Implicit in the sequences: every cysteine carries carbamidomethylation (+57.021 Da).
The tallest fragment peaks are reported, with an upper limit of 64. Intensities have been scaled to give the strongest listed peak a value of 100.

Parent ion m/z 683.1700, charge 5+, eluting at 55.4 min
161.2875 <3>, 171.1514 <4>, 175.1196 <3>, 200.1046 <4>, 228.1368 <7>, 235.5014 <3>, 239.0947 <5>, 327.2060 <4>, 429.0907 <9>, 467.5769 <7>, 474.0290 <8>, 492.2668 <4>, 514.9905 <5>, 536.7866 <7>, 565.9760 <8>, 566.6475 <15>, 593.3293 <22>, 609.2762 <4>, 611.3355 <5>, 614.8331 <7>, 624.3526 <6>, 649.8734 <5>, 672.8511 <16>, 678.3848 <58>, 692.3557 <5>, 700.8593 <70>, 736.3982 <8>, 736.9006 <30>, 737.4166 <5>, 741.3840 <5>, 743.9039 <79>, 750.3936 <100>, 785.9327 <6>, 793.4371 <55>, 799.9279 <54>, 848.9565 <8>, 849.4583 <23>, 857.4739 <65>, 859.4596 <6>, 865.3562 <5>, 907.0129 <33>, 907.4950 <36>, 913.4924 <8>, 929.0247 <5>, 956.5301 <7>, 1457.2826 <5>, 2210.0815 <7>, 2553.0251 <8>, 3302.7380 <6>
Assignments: y1+ at 175.1196 | y9++ at 536.7866 | y10++ at 593.3293 | y11++ at 649.8734 | y12++ at 678.3848 | y13++ at 743.9039 | y14++ at 793.4371 | y15++ at 857.4739 | y16++ at 907.0129 | y17++ at 956.5301 | b11++ at 614.8331 | b13++ at 700.8593 | b13+++ at 467.5769 | b14++ at 750.3936 | b15++ at 799.9279 | b16++ at 849.4583 | b16+++ at 566.6475 | b17++ at 913.4924 | y15-NH3++ at 848.9565 | b9-H2O++ at 492.2668 | b13-NH3++ at 692.3557 | b14-H2O++ at 741.3840 | int(QA) at 200.1046 | int(LN) at 228.1368 | int(VVQ) at 327.2060
Candidate sequences:
1. IRHVDAHATLNDGVVVQVMGLLSNNNQALRR at M+1	0.90
Modified residues: none; Chemical formula: C144H244N50O44S; Calculated mass: 3409.8113 Da; From protein: Ras GTPase-activating protein-binding protein 1 (G3BP1, Q13283); Location: 77-107; Precursor neutral mass: 3410.814 Da (M+1 peak); Order taken from the database: I1-N11, D12-G13, S23-R30

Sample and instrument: Sample from Homo sapiens. The sample was digested using trypsin. Fragmentation | HCD.